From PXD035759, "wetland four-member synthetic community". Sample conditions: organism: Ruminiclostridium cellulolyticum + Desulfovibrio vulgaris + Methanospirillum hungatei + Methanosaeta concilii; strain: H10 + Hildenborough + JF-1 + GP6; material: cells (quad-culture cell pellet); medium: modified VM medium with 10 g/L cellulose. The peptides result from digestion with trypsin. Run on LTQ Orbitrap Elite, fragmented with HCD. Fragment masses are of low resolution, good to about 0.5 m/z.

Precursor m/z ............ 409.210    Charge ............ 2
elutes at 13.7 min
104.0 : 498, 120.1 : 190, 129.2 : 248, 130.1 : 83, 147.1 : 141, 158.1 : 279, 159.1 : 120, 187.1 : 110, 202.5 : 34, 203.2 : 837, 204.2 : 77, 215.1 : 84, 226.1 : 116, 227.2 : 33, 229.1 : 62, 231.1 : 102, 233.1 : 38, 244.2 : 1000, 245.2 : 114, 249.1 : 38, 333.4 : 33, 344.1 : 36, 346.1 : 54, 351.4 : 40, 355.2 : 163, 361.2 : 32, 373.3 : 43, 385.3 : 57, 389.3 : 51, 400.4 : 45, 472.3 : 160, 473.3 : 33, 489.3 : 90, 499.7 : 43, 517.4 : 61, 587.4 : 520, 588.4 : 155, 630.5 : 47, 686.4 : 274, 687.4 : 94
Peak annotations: 147.1 = y1, 244.2 = y2, 373.3 = y3, 472.3 = y4, 587.4 = y5, 686.4 = y6, 231.1 = b2, 346.1 = b3, 129.2 = y1-H2O, 226.1 = y2-H2O, 355.2 = y3-H2O, 203.2 = a2, 473.3 = y4+i, 588.4 = y5+i, 687.4 = y6+i
Peptide call: MVDVEPK
How sure: 99%
Modifications: none; Molecular formula: C35H60N8O12S; Cleavages seen: 6 of 6; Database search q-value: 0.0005; Source protein: DNA-binding protein HU, beta subunit, putative (DVU_1864, Q72AX6); Organism: Nitratidesulfovibrio vulgaris